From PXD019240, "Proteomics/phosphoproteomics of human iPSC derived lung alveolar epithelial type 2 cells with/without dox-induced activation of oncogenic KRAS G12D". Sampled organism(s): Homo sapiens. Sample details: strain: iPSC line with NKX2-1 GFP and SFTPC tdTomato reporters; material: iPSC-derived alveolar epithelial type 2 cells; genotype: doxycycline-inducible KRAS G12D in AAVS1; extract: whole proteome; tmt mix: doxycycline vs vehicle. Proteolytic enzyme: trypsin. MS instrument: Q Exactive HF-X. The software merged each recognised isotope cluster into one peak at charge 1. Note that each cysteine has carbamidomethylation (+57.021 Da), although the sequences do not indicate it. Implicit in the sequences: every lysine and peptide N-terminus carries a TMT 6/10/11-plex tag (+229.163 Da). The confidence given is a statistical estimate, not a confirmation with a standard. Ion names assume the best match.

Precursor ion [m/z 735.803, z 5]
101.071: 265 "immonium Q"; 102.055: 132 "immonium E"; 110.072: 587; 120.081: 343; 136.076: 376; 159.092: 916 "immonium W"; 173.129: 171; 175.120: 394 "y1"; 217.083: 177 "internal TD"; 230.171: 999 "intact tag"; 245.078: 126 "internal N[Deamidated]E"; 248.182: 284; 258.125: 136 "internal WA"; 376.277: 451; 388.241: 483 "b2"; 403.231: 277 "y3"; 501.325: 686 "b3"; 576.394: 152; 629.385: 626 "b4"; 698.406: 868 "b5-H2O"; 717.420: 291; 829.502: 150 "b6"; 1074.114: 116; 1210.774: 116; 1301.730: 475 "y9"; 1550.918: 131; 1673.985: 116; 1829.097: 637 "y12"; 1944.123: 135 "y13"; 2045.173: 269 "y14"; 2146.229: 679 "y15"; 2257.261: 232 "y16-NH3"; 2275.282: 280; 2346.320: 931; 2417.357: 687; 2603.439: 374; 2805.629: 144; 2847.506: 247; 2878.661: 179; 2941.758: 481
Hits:
1. SALQSIN[Deamidated]EWAAQTTDGKLPEVTKDVER - low, 60%
2. SALQSINEWAAQ[Deamidated]TTDGKLPEVTKDVER - very low, 25%
Organism: Homo sapiens
Measured neutral mass: 3673.979 Da